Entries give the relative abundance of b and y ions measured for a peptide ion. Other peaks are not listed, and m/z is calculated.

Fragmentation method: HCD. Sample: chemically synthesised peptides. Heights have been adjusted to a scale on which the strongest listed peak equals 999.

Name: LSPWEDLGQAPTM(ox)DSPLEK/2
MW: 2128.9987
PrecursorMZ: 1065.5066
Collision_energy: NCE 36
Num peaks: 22
147.113 101 y1
201.123 56 b2
276.155 270 y2
298.176 22 b3
389.239 79 y3
486.292 999 y4
517.247 11 y9(2+)
573.324 763 y5
613.298 359 b5
688.351 247 y6
728.325 112 b6
835.387 90 y7
841.409 67 b7
898.430 22 b8
936.434 67 y8
1033.487 786 y9
1104.524 393 y10
1232.583 22 y11
1289.604 337 y12
1402.688 79 y13
1517.715 79 y14
1646.758 45 y15

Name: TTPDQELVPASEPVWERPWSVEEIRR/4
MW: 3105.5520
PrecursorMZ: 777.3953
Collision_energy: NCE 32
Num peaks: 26
175.119 70 y1
203.103 40 b2
287.177 10 y4(2+)
444.304 10 y3
613.660 100 y14(3+)
656.674 10 y15(3+)
664.365 30 y10(2+)
685.685 20 y16(3+)
709.364 30 y17(3+)
728.886 10 y11(2+)
741.715 999 y18(3+)
774.738 170 y19(3+)
812.432 20 y20(3+)
821.926 20 y12(2+)
855.447 20 y21(3+)
871.460 20 y13(2+)
898.133 10 y22(3+)
919.987 190 y14(2+)
936.475 10 y23(3+)
968.826 30 y24(3+)
984.508 20 y15(2+)
1028.024 80 y16(2+)
1063.542 60 y17(2+)
1112.069 260 y18(2+)
1161.603 20 y19(2+)
1218.145 10 y20(2+)

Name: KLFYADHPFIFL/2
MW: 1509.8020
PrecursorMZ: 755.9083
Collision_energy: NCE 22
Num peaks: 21
242.186 60 b2
279.170 190 y2
389.255 30 b3
392.254 40 y3
552.318 20 b4
560.285 200 b9(2+)
616.827 999 b10(2+)
623.355 30 b5
636.376 160 y5
690.361 849 b11(2+)
738.382 50 b6
773.434 40 y6
875.441 220 b7
888.461 30 y7
959.499 40 y8
972.494 10 b8
1119.562 90 b9
1122.562 60 y9
1232.646 180 b10
1269.630 130 y10
1382.714 90 y11

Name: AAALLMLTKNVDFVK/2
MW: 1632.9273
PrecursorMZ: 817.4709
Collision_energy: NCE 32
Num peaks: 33
143.081 210 b2
147.113 350 y1
214.119 999 b3
246.181 210 y2
327.203 719 b4
393.250 240 y3
440.287 410 b5
475.769 30 y8(2+)
508.277 140 y4
532.311 30 y9(2+)
571.327 260 b6
597.831 130 y10(2+)
607.345 70 y5
621.350 20 b12(2+)
654.373 160 y11(2+)
684.411 100 b7
710.915 100 y12(2+)
721.388 220 y6
746.434 80 y13(2+)
781.952 30 y14(2+)
785.459 60 b8
849.483 210 y7
913.554 30 b9
950.531 440 y8
1027.597 40 b10
1063.615 450 y9
1126.665 40 b11
1194.655 559 y10
1241.692 150 b12
1307.739 280 y11
1388.761 40 b13
1420.823 20 y12
1487.829 20 b14

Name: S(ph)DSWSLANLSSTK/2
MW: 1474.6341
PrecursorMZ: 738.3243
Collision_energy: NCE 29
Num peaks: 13
147.113 70 y1
248.160 40 y2
283.033 110 b2
335.193 130 y3
370.065 150 b3
422.225 230 y4
535.309 70 y5
553.796 50 y10(2+)
649.352 240 y6
720.389 579 y7
833.473 330 y8
920.505 999 y9
1106.584 270 y10

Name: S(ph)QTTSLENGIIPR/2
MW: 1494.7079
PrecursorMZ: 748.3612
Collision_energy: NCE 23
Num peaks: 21
175.119 40 y1
272.172 999 y2
296.064 180 b2
385.256 500 y3
397.112 120 b3
498.160 60 b4
498.340 20 y4
555.361 120 y5
585.192 20 b5
600.833 60 y11(2+)
669.404 180 y6
698.276 10 b6
798.447 330 y7
827.318 30 b7
911.531 180 y8
941.361 20 b8
998.563 420 y9
1099.611 260 y10
1111.467 70 b10
1200.658 200 y11
1224.551 150 b11

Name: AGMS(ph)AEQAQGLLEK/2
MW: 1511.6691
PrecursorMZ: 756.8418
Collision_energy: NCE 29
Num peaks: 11
147.113 999 y1
276.155 230 y2
389.239 509 y3
502.324 130 y4
559.345 509 y5
687.404 370 y6
758.441 759 y7
886.499 819 y8
1015.542 779 y9
1086.579 210 y10
1253.577 260 y11

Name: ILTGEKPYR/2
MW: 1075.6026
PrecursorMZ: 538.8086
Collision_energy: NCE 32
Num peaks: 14
175.119 60 y1
227.175 290 b2
282.169 10 y4(2+)
328.223 40 b3
338.182 10 y2
375.201 120 y6(2+)
425.725 799 y7(2+)
435.235 260 y3
482.267 450 y8(2+)
563.330 200 y4
692.373 70 y5
749.394 310 y6
850.442 999 y7
963.526 120 y8

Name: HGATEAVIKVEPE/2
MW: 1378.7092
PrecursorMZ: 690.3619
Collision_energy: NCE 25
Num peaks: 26
148.060 60 y1
195.088 130 b2
245.113 999 y2
266.125 80 b3
367.172 40 b4
374.156 80 y3
454.253 10 b9(2+)
473.224 20 y4
496.215 60 b5
503.788 120 b10(2+)
567.252 50 b6
568.309 470 b11(2+)
601.319 100 y5
616.835 80 b12(2+)
666.321 160 b7
714.403 60 y6
779.405 200 b8
813.472 30 y7
884.509 40 y8
907.500 80 b9
1006.568 100 b10
1013.551 20 y9
1114.599 40 y10
1135.611 440 b11
1185.636 50 y11
1242.658 50 y12

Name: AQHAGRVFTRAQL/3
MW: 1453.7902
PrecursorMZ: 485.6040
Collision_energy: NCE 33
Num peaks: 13
132.102 20 y1
200.103 110 b2
311.164 10 b6(2+)
337.162 50 b3
524.307 160 y9(2+)
559.825 529 y10(2+)
562.807 20 b10(2+)
588.346 30 y5
598.326 10 b11(2+)
628.355 999 y11(2+)
692.384 40 y12(2+)
735.415 30 y6
834.483 20 y7

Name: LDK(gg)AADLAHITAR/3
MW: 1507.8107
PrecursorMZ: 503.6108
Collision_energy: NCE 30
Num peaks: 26
175.119 270 y1
229.118 230 b2
246.156 70 y2
299.177 729 y5(2+)
334.696 220 y6(2+)
347.204 509 y3
391.238 310 y7(2+)
448.751 150 y8(2+)
460.288 809 y4
471.256 160 b3
484.270 490 y9(2+)
519.788 999 y10(2+)
525.272 160 b9(2+)
542.293 170 b4
597.347 799 y5
613.330 210 b5
640.857 470 y11(2+)
668.384 380 y6
698.371 659 y12(2+)
728.357 300 b6
781.468 150 y7
841.441 130 b7
896.495 130 y8
912.479 160 b8
967.532 270 y9
1038.569 200 y10

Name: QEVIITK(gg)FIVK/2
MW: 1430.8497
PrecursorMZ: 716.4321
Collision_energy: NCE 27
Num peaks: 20
147.113 140 y1
246.181 130 y2
258.108 400 b2
357.177 400 b3
359.265 60 y3
470.261 170 b4
481.805 70 y7(2+)
506.334 140 y4
538.347 120 y8(2+)
583.345 50 b5
587.882 40 y9(2+)
652.403 10 y10(2+)
748.472 210 y5
849.519 979 y6
962.603 999 y7
1073.599 10 b8
1075.687 619 y8
1174.756 410 y9
1186.683 10 b9
1285.751 20 b10

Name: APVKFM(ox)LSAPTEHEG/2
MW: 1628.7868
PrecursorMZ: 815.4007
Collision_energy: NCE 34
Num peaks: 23
169.097 999 b2
205.082 30 y2
268.166 340 b3
342.141 979 y3
396.261 190 b4
471.183 140 y4
543.329 230 b5
572.231 50 y5
669.284 869 y6
681.822 100 y12(2+)
690.364 100 b6
713.363 60 b13(2+)
740.321 270 y7
779.882 50 y14(2+)
803.448 40 b7
827.353 260 y8
890.480 80 b8
940.437 140 y9
961.518 160 b9
1087.472 90 y10
1234.541 130 y11
1288.661 90 b12
1362.636 40 y12